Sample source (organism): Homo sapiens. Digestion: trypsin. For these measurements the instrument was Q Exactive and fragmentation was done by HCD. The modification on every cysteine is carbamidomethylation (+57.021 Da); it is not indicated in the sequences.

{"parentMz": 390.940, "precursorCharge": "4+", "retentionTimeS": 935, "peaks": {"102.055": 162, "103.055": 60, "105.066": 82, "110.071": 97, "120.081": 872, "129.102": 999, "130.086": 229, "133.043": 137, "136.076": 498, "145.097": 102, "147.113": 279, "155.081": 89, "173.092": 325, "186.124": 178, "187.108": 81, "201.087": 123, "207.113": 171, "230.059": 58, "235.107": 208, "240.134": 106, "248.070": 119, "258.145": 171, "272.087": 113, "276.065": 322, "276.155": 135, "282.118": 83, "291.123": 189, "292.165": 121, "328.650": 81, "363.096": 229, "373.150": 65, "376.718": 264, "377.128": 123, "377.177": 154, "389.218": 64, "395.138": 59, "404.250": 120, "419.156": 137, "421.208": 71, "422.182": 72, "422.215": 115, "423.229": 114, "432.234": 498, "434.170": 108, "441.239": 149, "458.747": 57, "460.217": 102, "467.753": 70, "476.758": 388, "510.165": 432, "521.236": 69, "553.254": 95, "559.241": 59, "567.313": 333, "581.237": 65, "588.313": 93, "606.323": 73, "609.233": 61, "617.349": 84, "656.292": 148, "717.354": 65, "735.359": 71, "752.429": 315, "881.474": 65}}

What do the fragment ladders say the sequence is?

The precursor has m/z 390.940 and charge 4+, which gives a neutral mass of 1559.731 Da.

y ions read from the C-terminal end; the starting point is water plus a proton (19.018):
y1 147.113: +128.095 = K
y2 276.155: +129.042 = E
y3 404.250: +128.095 = K
y4 567.313: +163.063 = Y
y6 752.429: +185.116 = possibly G + K (order not shown)
y7 881.474: +129.045 = E
Spacing between the final y ion and MH+: 679.26 = a gap (residues unknown)

Stepping through the b ions from the N-terminus, beginning from a proton (1.007):
b2 235.107: +234.100 = possibly A + Y, or F + S, or H + P (order not shown)
b3 395.138: +160.031 = C(+57.02)
b4 510.165: +115.027 = D
b5 609.233: +99.068 = V

Joining the ladders at b 609.233 and y 881.474: 71.04 = A

So far the sequence reads [234.100 Da]CDVAE[185.116 Da]YKEK, with masses in place of the unread parts.

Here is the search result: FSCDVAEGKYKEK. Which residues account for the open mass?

234.100: FS, 234.100 by calculation
185.116: GK, 185.116 by calculation
Whole peptide: calculated 1559.729 Da, measured 1559.731.

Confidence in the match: 99%
Identified fragments:
102.06: immonium E
120.08: immonium F
129.10: y1-H2O
130.09: y1-NH3
133.04: immonium C(cam)
136.08: immonium Y
147.11: y1
173.09: internal AE-CO
186.12: internal GK
201.09: internal AE
207.11: a2
230.06: internal SC-H2O
235.11: b2
248.07: internal SC
258.15: y2-H2O
276.07: internal CD
276.16: y2
292.17: internal KY
363.10: internal SCD
376.72: y6++
377.13: b3-H2O
395.14: b3
404.25: y3
421.21: internal YKE
432.23: y7-H2O++
441.24: y7++
467.75: y8-H2O++
476.76: y8++
510.17: b4
567.31: y4
581.24: a5
609.23: b5
752.43: y6
881.47: y7